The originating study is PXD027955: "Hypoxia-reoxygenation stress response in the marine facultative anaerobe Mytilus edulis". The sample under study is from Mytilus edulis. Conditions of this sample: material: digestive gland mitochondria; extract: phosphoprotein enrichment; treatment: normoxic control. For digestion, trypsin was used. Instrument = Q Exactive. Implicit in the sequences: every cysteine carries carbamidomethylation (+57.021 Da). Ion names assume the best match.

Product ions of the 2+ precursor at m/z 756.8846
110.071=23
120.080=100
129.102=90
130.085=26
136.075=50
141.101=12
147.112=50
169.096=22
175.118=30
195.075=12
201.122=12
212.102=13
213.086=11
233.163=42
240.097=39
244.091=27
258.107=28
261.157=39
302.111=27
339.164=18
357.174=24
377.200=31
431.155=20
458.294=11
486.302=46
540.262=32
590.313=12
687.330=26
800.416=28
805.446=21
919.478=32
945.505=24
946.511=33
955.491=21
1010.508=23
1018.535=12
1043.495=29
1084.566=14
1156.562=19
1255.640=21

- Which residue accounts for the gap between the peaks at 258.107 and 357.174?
  Gap 99.067: valine (V), residue mass 99.068.

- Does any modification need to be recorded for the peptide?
  No modifications to list.

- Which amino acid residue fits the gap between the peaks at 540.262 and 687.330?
  Gap 147.068: phenylalanine (F), residue mass 147.068.

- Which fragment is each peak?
  147.112: y1; 377.200: y3; 540.262: y4; 687.330: y5; 800.416: y6; 1043.495: y8; 1255.640: y10; 258.107: b2; 357.174: b3; 129.102: y1-H2O; 130.085: y1-NH3; 240.097: b2-H2O; 339.164: b3-H2O; 955.491: b8-H2O; 233.163: internal LF-CO; 244.091: internal NE; 261.157: internal LF; 120.080: immonium F; 136.075: immonium Y

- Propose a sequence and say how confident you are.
  QEVINELFYTEK
Conf.: near certain, 99%

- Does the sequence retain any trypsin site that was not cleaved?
  No missed sites.

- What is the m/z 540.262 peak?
  m/z 540.262 is y4: the last 4 residues (YTEK), charge 1+.

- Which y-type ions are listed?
  y1, y3, y4, y5, y6, y8 and y10.